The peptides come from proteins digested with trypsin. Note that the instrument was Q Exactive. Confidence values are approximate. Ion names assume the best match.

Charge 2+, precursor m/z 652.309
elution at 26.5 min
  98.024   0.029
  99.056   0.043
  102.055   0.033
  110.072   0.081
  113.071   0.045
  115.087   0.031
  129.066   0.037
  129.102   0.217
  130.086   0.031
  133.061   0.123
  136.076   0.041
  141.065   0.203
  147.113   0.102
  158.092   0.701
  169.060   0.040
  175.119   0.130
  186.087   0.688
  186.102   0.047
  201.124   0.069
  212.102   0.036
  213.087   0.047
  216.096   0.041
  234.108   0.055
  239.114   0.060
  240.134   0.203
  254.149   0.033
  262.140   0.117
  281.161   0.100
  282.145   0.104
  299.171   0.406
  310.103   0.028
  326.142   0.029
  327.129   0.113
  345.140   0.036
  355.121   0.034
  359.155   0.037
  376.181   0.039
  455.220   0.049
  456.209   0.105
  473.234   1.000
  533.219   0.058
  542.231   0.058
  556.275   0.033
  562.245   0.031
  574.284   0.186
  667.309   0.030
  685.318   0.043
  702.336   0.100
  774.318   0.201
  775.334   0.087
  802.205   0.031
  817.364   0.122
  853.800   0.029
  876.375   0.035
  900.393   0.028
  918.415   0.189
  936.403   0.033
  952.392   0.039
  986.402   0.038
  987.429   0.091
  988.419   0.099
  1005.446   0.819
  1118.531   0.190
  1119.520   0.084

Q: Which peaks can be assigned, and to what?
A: 129.102 [y1-H2O]; 130.086 [y1-NH3]; 147.113 [y1]; 158.092 [a2]; 169.060 [b2-NH3]; 186.087 [b2]; 201.124 [internal IS]; 212.102 [internal PN]; 262.140 [y2]; 281.161 [b3-H2O]; 282.145 [b3-NH3]; 299.171 [b3]; 327.129 [internal PND]; 345.140 [internal TDQ]; 359.155 [y3-NH3]; 376.181 [y3]; 455.220 [y4-H2O]; 456.209 [y4-NH3]; 473.234 [y4]; 556.275 [y5-H2O]; 574.284 [y5]; 685.318 [y6-NH3]; 702.336 [y6]; 817.364 [y7]; 918.415 [y8]; 987.429 [y9-H2O]; 988.419 [y9-NH3]; 1005.446 [y9]; 1118.531 [y10]

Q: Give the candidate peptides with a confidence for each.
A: NAISTDQTPNDK
Confidence: high
Lower-ranked matches: none close

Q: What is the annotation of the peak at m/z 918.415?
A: m/z 918.415 = y8; the last 8 residues (TDQTPNDK), charge 1+.

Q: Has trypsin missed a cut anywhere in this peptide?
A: No site was missed.

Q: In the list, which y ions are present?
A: y1, y2, y3, y4, y5, y6, y7, y8, y9 and y10.